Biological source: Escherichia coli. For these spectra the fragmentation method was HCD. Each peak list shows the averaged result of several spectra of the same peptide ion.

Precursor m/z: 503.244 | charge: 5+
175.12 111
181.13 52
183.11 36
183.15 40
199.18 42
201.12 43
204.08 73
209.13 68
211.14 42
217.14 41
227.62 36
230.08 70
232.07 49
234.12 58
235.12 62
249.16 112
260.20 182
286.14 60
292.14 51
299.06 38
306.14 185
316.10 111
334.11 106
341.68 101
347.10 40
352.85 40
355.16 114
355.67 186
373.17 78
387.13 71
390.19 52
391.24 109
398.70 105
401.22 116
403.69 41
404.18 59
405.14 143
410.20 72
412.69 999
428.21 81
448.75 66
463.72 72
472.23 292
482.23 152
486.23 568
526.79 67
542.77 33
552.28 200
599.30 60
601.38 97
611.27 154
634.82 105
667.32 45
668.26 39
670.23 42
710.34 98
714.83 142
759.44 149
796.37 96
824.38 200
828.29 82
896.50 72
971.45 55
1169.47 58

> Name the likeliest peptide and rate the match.
MRGHEVNFIC(+57.02)ADDAHGTPIMLK (99%)

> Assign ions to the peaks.
m/z 183.15: internal PI-CO
m/z 204.08: internal C(+57.02)A-CO
m/z 211.14: internal PI
m/z 232.07: internal C(+57.02)A
m/z 260.20: y2
m/z 306.14: b5++
m/z 347.10: internal C(+57.02)AD
m/z 355.67: b6++
m/z 391.24: y3
m/z 403.69: b7-H2O++
m/z 404.18: b7-NH3++
m/z 412.69: b7++
m/z 448.75: y8++
m/z 482.23: b4
m/z 486.23: b8++
m/z 542.77: b9++
m/z 599.30: y11++
m/z 601.38: y5
m/z 611.27: b5
m/z 634.82: y12++
m/z 710.34: b6
m/z 714.83: y13++
m/z 759.44: y7
m/z 824.38: b7
m/z 896.50: y8
m/z 971.45: b8

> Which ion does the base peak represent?
The signal at m/z 412.69 corresponds to b7++, namely the first 7 residues (MRGHEVN), charge 2+.

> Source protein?
Methionine--tRNA ligase (metG, P00959), residues 41 to 62.